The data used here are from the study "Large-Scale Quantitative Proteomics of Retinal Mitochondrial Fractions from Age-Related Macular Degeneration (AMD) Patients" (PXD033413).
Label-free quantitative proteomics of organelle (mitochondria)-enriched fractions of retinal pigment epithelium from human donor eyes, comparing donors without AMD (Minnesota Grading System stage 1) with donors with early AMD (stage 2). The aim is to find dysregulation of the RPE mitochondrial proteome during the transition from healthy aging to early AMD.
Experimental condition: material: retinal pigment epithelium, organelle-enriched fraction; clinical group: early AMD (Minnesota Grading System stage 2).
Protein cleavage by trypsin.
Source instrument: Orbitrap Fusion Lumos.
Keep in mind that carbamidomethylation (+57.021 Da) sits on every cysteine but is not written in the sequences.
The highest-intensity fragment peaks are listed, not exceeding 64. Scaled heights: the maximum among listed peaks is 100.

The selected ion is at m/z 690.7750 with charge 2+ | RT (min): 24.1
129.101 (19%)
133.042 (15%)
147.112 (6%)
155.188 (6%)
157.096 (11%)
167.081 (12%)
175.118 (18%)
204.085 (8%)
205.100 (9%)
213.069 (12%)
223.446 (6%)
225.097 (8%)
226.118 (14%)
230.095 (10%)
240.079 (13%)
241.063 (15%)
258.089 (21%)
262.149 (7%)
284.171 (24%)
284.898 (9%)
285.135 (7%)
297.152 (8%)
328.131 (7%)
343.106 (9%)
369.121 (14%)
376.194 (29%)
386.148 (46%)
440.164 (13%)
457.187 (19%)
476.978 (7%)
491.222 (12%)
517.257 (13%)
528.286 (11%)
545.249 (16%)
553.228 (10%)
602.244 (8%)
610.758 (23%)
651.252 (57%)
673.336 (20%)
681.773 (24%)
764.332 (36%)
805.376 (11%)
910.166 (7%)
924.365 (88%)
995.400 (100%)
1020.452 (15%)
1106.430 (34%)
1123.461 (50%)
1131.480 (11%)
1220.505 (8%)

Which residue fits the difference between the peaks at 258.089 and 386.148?
The residue mass of glutamine (Q) is 128.059, which matches the gap of 128.059.

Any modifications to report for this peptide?
Modifications to report: none.

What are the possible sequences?
CPQACICDNSR
Posterior probability: 99%

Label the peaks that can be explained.
175.118 -> y1 | 262.149 -> y2 | 376.194 -> y3 | 491.222 -> y4 | 651.252 -> y5 | 764.332 -> y6 | 924.365 -> y7 | 995.400 -> y8 | 1123.461 -> y9 | 1220.505 -> y10 | 610.758 -> y10++ | 258.089 -> b2 | 386.148 -> b3 | 457.187 -> b4 | 1106.430 -> y9-NH3 | 553.228 -> y9-H2O++ | 602.244 -> y10-NH3++ | 240.079 -> b2-H2O | 369.121 -> b3-NH3 | 440.164 -> b4-NH3 | 133.042 -> a1 | 230.095 -> a2 | 681.773 -> parent-H2O++ | 226.118 -> internal PQ

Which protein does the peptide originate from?
Chondroadherin-like protein (CHADL, Q6NUI6), residues 33 to 43.

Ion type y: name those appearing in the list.
y1, y2, y3, y4, y5, y6, y7, y8, y9 and y10.